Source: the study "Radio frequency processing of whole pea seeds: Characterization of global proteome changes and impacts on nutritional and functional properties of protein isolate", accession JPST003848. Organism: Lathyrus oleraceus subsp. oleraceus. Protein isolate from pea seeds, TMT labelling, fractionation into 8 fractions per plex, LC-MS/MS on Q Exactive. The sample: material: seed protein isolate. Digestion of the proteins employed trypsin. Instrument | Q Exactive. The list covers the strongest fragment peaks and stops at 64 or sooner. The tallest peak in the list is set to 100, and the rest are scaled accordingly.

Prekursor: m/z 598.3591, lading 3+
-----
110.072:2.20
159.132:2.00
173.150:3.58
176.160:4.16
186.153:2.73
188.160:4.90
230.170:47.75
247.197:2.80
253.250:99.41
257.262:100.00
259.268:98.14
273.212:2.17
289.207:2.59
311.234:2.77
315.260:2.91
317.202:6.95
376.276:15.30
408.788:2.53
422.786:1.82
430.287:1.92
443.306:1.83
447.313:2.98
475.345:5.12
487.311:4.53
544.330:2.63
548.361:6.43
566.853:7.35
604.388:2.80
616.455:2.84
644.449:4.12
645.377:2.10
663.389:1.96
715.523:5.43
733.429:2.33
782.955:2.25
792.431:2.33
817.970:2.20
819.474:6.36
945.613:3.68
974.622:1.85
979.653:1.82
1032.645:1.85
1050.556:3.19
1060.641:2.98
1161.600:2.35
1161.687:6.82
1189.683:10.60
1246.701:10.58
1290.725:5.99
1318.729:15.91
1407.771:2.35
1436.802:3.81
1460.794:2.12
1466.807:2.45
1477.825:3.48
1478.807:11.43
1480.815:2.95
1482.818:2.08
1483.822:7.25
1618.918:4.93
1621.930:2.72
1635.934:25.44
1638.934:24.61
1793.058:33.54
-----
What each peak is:
- y(1) +K[TMT6plex], 376.276
- y(2) +V, 475.345
- y(3) +E, 604.388
- y(4) +E, 733.429
- y(7) +TES, 1050.556
- b(2) +[TMT6plex]-GK[TMT6plex], 644.449
- b(4)²⁺ +VT, 422.786
- b(5)²⁺ +E, 487.311
- b(6) +S, 1060.641
- b(7) +E, 1189.683
- b(8) +E, 1318.729
- a(2), 616.455
- a(3), 715.523
- a(6), 1032.645
- a(7), 1161.687
- a(8), 1290.725
- precursor, 1793.058
- whole tag, 230.170
Candidate: [TMT6plex]-GK[TMT6plex]VTESEEVK[TMT6plex] 0.90
Elemental formula: C70[13C]12H140N15[15N]3O25; Theoretical neutral mass: 1792.0551 Da; Matched intensity: 26%; Protein match: Low-temperature-induced 65 kDa protein (KIW84_012911, A0A9D5BIT4); Order taken from the database: G1-K2